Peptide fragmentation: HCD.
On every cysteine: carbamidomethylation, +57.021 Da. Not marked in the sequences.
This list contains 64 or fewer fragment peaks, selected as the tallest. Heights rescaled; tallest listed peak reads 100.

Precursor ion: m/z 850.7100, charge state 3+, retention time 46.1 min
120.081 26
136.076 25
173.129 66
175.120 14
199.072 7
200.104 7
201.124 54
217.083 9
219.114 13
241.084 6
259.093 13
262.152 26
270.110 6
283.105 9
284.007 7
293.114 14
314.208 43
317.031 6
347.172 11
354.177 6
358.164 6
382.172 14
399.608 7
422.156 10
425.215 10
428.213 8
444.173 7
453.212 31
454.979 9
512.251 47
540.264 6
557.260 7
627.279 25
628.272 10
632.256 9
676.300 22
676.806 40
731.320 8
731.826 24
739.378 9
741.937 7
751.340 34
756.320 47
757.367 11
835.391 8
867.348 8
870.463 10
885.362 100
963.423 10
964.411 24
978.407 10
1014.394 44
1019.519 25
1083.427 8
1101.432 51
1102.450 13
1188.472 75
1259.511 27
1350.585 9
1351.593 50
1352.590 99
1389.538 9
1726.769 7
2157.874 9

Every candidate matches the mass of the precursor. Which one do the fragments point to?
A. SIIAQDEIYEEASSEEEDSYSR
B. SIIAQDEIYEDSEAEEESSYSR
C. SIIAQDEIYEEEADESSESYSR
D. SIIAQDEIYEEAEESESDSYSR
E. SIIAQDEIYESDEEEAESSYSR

(A)

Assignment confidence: 99%
Annotation:
175.120 → y1+
262.152 → y2+
425.215 → y3+
512.251 → y4+
627.279 → y5+
756.320 → y6+
885.362 → y7+
1014.394 → y8+
1101.432 → y9+
1188.472 → y10+
1259.511 → y11+
1083.427 → y18++
201.124 → b2+
314.208 → b3+
757.367 → b7+
870.463 → b8+
867.348 → y7-H2O+
173.129 → a2+
199.072 → SE-H2O internal
200.104 → AQ internal
217.083 → SE internal
241.084 → EE-H2O internal
259.093 → EE internal
293.114 → YE internal
358.164 → DEI internal
422.156 → YEE internal
428.213 → IAQD internal
444.173 → AQDE internal
136.076 → imm Y